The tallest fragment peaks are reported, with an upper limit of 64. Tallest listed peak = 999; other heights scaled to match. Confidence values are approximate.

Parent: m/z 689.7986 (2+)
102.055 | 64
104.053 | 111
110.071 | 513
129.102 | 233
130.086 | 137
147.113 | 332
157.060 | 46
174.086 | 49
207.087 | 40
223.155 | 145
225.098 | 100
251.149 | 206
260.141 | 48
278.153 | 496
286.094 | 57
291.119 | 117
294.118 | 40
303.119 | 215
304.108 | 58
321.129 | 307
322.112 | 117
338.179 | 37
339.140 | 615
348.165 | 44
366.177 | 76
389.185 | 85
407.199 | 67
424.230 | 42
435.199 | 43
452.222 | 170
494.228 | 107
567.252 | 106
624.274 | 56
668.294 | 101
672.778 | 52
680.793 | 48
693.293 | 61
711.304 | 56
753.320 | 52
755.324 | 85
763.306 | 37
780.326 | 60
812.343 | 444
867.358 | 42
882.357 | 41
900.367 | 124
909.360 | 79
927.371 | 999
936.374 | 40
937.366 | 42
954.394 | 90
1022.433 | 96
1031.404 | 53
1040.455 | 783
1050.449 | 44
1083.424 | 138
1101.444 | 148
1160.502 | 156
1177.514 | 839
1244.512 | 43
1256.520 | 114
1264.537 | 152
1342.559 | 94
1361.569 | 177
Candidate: NSHLDGSSSSEMK (confidence 0.99)
Precursor error: -0.3 ppm | Intensity explained: 83% | Bond coverage: 11 of 12 | Residues the ladder does not order: none
Marked peaks: 927.37 y9 | 1177.51 y11 | 1040.46 y10 | 339.14 b3 | 110.07 H immonium | 278.15 y2 | 812.34 y8 | 147.11 y1 | 321.13 b3-H2O | 129.10 y1-H2O | 251.15 internal HL | 452.22 b4 | 1264.54 y12 | 1101.44 b11 | 223.16 internal HL-CO | 1083.42 b11-H2O | 130.09 y1-NH3 | 322.11 b3-NH3 | 104.05 M immonium | 494.23 y4 | 567.25 b5 | 668.29 y6 | 225.10 internal SH | 954.39 b10-H2O | 755.32 y7 | 389.19 y3-H2O | 909.36 y9-H2O | 366.18 internal HLD | 407.20 y3 | 102.06 E immonium | 693.29 b7-H2O | 780.33 b8-H2O | 711.30 b7 | 624.27 b6 | 174.09 a2 | 260.14 y2-H2O | 680.79 p-H2O++ | 435.20 b4-NH3 | 424.23 a4 | 867.36 b9-H2O | 207.09 internal SH-H2O | 338.18 internal SHL

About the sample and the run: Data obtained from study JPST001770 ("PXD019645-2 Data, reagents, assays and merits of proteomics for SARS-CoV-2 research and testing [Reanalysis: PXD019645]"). The protein sample was treated with trypsin for digestion. The data come from Orbitrap Fusion Lumos.